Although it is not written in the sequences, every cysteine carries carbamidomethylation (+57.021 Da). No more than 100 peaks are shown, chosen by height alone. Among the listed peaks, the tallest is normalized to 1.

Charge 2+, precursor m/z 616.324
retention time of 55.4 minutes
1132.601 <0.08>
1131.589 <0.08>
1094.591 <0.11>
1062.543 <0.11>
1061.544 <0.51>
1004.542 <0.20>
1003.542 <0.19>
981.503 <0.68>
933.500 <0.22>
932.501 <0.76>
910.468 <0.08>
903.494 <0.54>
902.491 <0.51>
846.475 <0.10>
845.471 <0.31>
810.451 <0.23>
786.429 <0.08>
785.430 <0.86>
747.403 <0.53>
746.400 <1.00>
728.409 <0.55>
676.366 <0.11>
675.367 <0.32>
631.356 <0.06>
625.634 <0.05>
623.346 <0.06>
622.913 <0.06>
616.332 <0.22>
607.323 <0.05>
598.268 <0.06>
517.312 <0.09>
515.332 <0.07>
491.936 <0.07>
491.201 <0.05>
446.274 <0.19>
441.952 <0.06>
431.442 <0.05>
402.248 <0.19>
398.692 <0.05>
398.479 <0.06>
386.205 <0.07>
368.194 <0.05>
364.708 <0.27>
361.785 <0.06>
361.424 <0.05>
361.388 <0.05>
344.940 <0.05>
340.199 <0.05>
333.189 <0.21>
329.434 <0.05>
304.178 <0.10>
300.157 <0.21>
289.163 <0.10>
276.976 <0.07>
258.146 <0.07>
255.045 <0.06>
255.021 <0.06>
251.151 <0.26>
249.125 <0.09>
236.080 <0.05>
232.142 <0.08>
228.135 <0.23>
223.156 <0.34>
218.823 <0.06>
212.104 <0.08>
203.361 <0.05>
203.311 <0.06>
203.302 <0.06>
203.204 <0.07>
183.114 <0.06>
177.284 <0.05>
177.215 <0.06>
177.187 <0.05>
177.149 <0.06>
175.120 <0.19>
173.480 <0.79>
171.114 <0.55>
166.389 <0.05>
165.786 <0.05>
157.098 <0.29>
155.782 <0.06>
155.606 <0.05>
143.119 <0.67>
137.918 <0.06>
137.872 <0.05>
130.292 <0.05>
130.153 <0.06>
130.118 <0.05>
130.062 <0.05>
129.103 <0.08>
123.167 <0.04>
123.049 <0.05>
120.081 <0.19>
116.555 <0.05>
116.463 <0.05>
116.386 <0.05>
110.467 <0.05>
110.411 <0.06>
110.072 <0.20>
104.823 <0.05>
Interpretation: AVEFGPNALTGR, probability 0.99
Modified residues: none
Formula: C54H86N16O17
Monoisotopic mass: 1230.6357 Da
Intensity explained: 36%
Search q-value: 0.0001
Protein match: Cation-transporting ATPase, E1-E2 family (DVU_1993, Q72AJ9)
Residues: 38-49
Observed mass: 1230.633 Da
Order not fixed by the main ion series: A1-V2
Peak labels: immonium F 120.08, a2 143.12, b2 171.11, y1 175.12, y2 232.14, b3 300.16, y3 333.19, y7 2+ 364.71, y4 446.27, y5 517.31, prec-H2O 2+ 607.32, prec 2+ 616.33, y6 631.36, y7 728.41, y8 785.43, y8 iso1 786.43, y9 932.50, y9 iso1 933.50, y10 1061.54, y10 iso1 1062.54
Apparently also in the isolation window: VGATGVACIINR/2 at m/z 615.83, with b2 157.10, b3 228.14, y2 289.16, b5 386.21, y3 402.25, y4 515.33, y5 675.37, y6 746.40, y7 845.47, y8 902.49, y9 1003.54

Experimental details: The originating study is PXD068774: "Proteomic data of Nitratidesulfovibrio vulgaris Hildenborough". The sample under study is from Nitratidesulfovibrio vulgaris str. Hildenborough. The sample: strain: Hildenborough DSM 644; material: whole cell pellet; treatment: no sulfamethoxazole; dose: 0 µM; medium: hydrogen, acetate, sulfate; time: day 31, late stationary phase; extract: tryptic digest of crude extract. The proteins underwent trypsin digestion. The fragmentation method was HCD, and the measurements were made on Orbitrap Fusion.